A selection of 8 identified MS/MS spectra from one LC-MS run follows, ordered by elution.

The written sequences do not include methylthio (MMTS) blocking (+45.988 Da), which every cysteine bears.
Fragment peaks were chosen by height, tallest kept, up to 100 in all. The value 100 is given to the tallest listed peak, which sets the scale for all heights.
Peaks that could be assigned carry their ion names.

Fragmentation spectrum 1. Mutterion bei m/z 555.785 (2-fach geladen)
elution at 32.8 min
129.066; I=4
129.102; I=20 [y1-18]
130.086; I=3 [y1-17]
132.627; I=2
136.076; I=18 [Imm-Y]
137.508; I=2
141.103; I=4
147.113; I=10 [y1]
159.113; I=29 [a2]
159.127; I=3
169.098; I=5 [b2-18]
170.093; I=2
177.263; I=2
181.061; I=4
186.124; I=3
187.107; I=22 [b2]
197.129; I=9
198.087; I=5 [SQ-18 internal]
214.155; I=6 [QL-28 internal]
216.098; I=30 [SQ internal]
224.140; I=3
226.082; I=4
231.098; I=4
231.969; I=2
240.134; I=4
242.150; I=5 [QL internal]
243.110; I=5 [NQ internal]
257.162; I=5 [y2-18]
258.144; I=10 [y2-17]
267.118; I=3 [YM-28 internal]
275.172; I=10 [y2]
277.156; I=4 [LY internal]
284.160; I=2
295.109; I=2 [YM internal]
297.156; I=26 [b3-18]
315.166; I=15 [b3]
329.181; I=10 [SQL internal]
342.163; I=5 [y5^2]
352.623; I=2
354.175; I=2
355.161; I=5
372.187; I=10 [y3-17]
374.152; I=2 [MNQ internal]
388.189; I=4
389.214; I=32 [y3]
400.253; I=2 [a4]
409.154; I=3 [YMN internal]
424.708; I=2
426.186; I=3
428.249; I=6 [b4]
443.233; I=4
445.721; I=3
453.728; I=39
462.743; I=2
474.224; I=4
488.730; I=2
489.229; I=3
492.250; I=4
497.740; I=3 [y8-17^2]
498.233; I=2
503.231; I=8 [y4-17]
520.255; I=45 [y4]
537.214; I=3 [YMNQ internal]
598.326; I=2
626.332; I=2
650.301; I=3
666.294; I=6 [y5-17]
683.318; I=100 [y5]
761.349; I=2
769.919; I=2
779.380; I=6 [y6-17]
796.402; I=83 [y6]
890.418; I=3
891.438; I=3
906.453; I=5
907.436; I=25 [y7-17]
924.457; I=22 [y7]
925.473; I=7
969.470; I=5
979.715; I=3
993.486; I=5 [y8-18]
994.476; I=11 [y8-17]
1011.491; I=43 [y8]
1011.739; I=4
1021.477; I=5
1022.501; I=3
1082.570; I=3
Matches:
1. VSQLYMNQK: 0.99
Chemical formula: C48H79N13O15S | Protein match: Glycogen phosphorylase, liver form (Pygl, P09811) | Position in protein: 788-796 | Residues whose order the peaks leave open: none

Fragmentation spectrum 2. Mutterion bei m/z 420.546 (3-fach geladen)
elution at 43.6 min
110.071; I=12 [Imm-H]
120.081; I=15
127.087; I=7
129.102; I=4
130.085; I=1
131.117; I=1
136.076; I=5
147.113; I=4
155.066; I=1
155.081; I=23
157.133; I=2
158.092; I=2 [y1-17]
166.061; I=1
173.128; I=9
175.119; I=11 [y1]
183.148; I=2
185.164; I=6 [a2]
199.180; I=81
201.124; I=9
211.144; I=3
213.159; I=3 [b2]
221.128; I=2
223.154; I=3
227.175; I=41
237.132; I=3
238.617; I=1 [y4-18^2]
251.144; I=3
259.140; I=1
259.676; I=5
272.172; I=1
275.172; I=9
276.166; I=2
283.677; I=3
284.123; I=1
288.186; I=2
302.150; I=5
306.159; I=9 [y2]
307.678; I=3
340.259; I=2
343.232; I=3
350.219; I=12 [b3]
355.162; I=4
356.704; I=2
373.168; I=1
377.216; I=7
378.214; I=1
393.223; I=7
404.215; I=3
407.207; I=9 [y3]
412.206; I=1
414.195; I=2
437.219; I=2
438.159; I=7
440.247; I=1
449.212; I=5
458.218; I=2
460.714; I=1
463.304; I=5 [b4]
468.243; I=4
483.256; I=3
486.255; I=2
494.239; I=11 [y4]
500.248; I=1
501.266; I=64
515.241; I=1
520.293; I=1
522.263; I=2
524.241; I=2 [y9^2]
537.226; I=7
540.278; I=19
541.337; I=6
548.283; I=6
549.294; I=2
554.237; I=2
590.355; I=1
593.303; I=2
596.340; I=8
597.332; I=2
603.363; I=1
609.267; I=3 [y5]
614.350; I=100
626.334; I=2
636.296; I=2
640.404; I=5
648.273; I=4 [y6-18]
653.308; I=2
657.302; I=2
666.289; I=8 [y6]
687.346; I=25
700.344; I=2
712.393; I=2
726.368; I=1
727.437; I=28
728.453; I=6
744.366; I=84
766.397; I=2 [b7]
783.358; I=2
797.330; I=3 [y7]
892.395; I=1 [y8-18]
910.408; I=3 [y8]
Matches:
1. LVHLMGDSTMR: 0.90
Chemical formula: C52H90N16O16S2 | Protein match: NXPE family member 4 (Nxpe4, Q5XI89) | Position in protein: 343-353 | Residues whose order the peaks leave open: L1-V2

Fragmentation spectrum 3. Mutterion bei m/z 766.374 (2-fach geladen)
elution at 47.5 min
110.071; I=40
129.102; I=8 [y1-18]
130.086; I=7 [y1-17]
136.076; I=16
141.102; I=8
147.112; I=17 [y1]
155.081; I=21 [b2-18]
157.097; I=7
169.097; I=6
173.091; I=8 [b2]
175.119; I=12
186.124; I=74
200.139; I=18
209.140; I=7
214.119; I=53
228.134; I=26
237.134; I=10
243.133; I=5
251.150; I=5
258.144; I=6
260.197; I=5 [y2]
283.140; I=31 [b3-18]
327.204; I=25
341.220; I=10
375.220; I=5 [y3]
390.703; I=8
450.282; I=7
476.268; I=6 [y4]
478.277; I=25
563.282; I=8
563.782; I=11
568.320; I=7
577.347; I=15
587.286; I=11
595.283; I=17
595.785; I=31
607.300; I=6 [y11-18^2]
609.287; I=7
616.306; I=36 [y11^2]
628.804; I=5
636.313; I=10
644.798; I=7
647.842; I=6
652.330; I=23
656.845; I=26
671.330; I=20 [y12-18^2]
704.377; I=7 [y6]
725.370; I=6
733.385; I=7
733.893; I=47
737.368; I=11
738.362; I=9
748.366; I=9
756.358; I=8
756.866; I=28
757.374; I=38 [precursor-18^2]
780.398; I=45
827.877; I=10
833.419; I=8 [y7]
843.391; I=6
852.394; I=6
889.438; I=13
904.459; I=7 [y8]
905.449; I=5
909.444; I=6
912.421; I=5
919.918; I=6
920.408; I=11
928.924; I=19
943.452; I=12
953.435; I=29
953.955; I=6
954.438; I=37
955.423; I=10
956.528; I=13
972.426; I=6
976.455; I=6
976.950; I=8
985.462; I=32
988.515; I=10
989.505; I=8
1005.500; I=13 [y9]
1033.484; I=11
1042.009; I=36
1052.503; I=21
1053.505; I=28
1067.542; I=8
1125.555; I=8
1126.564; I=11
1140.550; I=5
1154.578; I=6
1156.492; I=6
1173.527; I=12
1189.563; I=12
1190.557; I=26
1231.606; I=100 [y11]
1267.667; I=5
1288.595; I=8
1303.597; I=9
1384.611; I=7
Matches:
1. ATQPETAEEVTDLK: 0.90
Chemical formula: C64H106N16O27 | Residues whose order the peaks leave open: A1-T2, P4-E5, E9-V10
Probable second peptide in the scan: NLLHVTDTGVGM(ox)TR/2 at m/z 765.39, with y1 175.12, b2 228.13, b4 478.28, y6 636.31, y9 953.44, y10 1052.50, y11 1189.56

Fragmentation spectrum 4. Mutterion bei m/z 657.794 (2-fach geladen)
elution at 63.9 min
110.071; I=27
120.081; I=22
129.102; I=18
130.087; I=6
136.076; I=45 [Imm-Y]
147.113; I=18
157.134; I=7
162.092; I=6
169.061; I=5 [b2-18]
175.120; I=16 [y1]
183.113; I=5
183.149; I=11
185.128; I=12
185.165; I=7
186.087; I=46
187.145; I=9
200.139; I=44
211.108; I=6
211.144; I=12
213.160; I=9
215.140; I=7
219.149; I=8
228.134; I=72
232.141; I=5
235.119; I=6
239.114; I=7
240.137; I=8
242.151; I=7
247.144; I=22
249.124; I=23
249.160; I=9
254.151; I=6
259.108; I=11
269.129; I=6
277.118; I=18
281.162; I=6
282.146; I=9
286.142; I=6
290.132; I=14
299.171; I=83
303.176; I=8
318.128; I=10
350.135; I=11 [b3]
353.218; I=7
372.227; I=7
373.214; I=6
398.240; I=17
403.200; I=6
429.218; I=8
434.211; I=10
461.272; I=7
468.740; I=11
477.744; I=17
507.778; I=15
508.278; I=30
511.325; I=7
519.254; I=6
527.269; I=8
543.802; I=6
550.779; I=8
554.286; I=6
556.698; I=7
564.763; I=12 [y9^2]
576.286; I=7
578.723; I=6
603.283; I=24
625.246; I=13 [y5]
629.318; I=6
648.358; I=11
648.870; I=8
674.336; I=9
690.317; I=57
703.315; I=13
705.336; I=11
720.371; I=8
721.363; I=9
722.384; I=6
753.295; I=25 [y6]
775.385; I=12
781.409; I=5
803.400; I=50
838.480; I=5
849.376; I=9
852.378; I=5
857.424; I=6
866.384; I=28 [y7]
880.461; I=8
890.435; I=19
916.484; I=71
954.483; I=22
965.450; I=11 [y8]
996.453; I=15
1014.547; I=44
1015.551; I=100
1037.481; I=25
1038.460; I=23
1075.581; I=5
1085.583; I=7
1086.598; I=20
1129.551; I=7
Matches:
1. EGYVLQATCER: 0.90
Chemical formula: C54H87N15O19S2 | Protein match: Myosin phosphatase Rho-interacting protein (Mprip, Q9ERE6) | Position in protein: 720-730 | Residues whose order the peaks leave open: E1-G2, A7-E10
Probable second peptide in the scan: ANLVLLSGANEGR/2 at m/z 657.36, with b2 186.09, y2 232.14, b3 299.17, b4 398.24, b5 511.33, y6 603.28, y7 690.32, y8 803.40, y9 916.48, y10 1015.55

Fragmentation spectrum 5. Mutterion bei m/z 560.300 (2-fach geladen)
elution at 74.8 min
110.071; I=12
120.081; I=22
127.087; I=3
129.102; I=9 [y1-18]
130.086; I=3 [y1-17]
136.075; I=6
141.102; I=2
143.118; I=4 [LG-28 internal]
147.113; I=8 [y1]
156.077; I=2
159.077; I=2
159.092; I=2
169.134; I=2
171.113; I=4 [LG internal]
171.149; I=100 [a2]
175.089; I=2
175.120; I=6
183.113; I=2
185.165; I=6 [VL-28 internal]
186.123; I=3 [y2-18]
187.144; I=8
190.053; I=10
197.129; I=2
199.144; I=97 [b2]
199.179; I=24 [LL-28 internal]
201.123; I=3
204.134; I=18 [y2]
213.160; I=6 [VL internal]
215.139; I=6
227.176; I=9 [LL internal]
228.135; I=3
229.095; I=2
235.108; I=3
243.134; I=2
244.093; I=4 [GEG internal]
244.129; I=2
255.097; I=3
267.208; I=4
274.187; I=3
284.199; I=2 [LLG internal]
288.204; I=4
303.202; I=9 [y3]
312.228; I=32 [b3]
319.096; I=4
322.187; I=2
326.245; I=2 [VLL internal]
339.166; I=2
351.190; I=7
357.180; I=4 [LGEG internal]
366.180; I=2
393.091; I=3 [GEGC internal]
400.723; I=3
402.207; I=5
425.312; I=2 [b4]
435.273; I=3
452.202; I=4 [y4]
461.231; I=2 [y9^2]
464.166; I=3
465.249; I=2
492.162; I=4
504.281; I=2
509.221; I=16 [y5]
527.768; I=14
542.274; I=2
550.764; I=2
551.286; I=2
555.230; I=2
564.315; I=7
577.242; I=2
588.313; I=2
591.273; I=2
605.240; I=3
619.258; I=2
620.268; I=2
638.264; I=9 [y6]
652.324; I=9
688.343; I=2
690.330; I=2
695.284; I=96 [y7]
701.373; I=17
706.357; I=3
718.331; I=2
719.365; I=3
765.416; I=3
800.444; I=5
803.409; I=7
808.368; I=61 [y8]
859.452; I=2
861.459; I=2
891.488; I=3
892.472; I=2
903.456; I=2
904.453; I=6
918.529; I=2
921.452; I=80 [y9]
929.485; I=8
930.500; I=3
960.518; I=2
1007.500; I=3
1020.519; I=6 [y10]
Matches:
1. VVLLGEGCVGK: 0.99
Chemical formula: C48H86N12O14S2 | Protein match: Ras-related protein Rab-21 (Rab21, Q6AXT5) | Position in protein: 20-30 | Residues whose order the peaks leave open: none

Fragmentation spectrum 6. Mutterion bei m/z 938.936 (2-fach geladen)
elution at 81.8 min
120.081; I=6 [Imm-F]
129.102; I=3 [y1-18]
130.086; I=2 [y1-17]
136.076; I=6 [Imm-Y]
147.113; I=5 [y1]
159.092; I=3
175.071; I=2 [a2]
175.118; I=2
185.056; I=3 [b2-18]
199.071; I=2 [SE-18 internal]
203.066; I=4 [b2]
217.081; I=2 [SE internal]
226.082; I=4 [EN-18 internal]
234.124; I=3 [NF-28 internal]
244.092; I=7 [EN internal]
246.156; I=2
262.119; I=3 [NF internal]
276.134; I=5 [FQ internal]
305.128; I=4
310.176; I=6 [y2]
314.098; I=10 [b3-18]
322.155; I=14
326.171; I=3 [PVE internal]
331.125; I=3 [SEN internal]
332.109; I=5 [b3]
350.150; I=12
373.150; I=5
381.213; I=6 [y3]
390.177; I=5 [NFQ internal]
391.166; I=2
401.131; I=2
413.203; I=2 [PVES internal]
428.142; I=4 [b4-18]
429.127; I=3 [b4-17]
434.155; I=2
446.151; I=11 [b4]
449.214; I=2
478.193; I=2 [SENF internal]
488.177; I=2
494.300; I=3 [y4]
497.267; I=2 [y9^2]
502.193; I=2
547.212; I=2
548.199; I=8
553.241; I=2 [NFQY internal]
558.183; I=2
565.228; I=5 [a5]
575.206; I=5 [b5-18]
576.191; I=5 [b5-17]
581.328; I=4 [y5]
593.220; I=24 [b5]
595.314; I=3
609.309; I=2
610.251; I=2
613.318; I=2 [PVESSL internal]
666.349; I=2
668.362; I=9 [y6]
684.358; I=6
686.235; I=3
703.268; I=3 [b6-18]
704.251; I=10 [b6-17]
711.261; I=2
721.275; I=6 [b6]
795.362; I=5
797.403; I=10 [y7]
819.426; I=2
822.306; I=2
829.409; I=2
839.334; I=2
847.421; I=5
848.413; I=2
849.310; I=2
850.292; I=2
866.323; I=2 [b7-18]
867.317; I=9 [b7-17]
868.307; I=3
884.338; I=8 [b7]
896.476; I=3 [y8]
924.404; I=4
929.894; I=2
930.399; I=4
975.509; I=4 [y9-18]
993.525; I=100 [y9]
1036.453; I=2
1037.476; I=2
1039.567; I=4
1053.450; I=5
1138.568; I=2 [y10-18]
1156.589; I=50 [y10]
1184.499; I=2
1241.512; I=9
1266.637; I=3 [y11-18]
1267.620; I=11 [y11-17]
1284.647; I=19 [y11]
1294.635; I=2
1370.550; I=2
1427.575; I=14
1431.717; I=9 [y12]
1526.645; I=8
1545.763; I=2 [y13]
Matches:
1. DSENFQYPVESSLAYK: 0.99
Chemical formula: C84H121N19O30 | Protein match: NAD(P)H dehydrogenase [quinone] 1 (Nqo1, P05982) | Position in protein: 62-77 | Residues whose order the peaks leave open: D1-S2

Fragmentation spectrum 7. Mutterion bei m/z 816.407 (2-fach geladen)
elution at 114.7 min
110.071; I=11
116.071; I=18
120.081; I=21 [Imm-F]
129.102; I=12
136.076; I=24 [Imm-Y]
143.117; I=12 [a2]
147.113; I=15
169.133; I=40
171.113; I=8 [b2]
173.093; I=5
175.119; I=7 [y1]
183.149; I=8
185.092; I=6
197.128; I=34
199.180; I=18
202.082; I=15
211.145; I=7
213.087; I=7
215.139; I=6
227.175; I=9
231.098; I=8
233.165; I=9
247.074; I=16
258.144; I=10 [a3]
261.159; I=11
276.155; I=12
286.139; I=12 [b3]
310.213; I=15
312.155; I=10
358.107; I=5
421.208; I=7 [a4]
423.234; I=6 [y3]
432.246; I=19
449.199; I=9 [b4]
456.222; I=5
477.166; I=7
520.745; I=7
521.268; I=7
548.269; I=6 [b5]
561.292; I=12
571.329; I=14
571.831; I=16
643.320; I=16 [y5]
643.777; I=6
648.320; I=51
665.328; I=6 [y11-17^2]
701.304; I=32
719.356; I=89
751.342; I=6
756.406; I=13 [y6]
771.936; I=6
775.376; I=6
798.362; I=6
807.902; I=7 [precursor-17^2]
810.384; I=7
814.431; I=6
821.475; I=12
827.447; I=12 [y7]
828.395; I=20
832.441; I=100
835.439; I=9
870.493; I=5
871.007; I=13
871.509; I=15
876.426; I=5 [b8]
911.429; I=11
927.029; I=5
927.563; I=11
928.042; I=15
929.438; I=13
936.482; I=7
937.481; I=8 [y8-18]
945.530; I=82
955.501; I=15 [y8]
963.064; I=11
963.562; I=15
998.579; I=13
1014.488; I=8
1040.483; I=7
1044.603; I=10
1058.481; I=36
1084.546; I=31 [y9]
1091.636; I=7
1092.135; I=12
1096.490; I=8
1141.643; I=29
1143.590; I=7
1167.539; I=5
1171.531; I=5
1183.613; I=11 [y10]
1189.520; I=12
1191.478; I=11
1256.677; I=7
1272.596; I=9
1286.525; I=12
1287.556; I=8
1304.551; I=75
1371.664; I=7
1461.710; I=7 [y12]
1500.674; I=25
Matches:
1. AVDYVEQALGYFTR: 0.99
Chemical formula: C75H110N18O23 | Residues whose order the peaks leave open: A1-V2, G10-Y11, F12-T13

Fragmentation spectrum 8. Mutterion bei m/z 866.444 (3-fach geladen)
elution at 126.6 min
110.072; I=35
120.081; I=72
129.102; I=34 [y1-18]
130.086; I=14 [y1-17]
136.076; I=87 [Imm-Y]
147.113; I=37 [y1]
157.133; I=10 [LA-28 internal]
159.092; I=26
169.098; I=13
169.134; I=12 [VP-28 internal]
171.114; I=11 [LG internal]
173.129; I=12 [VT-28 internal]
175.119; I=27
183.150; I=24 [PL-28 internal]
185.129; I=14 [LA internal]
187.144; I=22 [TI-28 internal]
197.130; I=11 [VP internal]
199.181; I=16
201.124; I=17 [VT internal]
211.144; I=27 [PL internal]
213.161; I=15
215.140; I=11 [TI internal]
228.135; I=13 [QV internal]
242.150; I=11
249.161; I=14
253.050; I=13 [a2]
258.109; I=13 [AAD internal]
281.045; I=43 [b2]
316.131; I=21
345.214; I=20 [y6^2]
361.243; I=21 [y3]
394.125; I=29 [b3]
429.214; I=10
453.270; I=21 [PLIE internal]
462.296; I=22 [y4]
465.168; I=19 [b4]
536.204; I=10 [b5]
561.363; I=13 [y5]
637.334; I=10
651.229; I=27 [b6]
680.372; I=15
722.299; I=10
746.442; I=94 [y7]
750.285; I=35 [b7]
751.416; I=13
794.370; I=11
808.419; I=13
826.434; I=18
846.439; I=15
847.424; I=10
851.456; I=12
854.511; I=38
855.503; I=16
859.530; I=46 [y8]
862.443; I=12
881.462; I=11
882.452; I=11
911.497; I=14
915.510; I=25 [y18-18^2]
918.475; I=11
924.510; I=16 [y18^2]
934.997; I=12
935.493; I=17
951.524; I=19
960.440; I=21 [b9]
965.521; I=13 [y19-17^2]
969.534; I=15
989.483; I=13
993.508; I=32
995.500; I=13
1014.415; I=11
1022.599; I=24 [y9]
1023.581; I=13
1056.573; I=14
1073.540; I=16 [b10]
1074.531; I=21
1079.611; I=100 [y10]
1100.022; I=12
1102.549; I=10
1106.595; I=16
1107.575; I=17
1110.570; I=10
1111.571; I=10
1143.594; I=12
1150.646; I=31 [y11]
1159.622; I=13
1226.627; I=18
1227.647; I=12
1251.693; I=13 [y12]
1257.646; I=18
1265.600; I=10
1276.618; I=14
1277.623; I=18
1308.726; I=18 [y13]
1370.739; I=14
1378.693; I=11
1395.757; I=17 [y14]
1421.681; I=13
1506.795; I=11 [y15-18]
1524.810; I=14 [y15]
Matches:
1. MCLAADVPLIESGTAGYLGQVTTIK: 0.99
Chemical formula: C113H189N27O36S3 | Protein match: SUMO-activating enzyme subunit 2 (Uba2, B1WC32) | Position in protein: 128-152 | Residues whose order the peaks leave open: M1-C2, P8-L9, T23-I24

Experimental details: The specimen is from Rattus norvegicus. The study asks how a spontaneous nonsense mutation in the Tuft1 gene, found in the BXH6 recombinant inbred rat strain, affects glucose and lipid metabolism. Liver proteomes of four wild-type and four Tuft1 mutant BXH6 rats were compared by label-free DDA proteomics. Sample details: strain: BXH6 recombinant inbred; material: liver; genotype: Tuft1 nonsense mutant. The protease used was trypsin. Fragmentation was carried out by HCD, with Orbitrap Exploris 480 as the instrument.